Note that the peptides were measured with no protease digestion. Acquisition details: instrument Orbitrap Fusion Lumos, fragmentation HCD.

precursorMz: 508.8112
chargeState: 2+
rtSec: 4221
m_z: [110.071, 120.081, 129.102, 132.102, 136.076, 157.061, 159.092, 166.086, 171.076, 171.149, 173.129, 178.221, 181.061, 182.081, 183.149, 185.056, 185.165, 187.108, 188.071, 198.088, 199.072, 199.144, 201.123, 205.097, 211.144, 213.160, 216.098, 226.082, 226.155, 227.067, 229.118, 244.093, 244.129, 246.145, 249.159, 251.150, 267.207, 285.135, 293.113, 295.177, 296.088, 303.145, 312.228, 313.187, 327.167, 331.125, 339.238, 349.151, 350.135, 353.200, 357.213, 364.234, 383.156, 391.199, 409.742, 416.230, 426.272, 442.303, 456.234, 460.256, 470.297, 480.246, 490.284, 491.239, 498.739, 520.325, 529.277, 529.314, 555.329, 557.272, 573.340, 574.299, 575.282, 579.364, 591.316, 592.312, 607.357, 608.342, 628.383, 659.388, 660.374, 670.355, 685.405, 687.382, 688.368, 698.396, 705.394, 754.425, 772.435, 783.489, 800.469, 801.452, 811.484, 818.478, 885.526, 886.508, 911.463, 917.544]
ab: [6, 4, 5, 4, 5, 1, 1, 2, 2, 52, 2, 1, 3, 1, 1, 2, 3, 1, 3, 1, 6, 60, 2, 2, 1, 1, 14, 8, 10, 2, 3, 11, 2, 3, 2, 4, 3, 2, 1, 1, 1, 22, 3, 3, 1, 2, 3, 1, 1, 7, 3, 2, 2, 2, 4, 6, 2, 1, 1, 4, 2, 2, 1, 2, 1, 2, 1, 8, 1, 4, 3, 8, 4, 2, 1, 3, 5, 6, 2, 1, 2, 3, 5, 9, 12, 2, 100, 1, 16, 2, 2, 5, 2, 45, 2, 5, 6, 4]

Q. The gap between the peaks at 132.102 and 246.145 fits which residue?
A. The observed gap, 114.043, agrees with the residue mass of asparagine (N), 114.043.

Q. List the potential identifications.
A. VVIPKSFNL - 99%

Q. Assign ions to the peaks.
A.
mz,ion
132.10,y1 +L
246.15,y2 +N
480.25,y4 +SF
608.34,y5 +K
705.39,y6 +P
353.20,y6^2
818.48,y7 +I
409.74,y7^2
917.54,y8 +V
199.14,b2 +VV
312.23,b3 +I
885.53,b8
229.12,y2-NH3
591.32,y5-NH3
687.38,y6-H2O
688.37,y6-NH3
800.47,y7-H2O
801.45,y7-NH3
171.15,a2
183.15,int IP-CO
185.17,int VI-CO
211.14,int IP
213.16,int VI
226.16,int PK
295.18,int PKS-H2O
313.19,int PKS
339.24,int IPK
349.15,int SFN
426.27,int IPKS
460.26,int PKSF
574.30,int PKSFN
120.08,Imm-F
Likely co-fragmented peptide: NESGVLLHF (2+), giving y1 166.09, b2 244.09, y2 303.15, b3 331.13, y3 416.23, y4 529.31, y5 628.38, y6 685.41, y7 772.44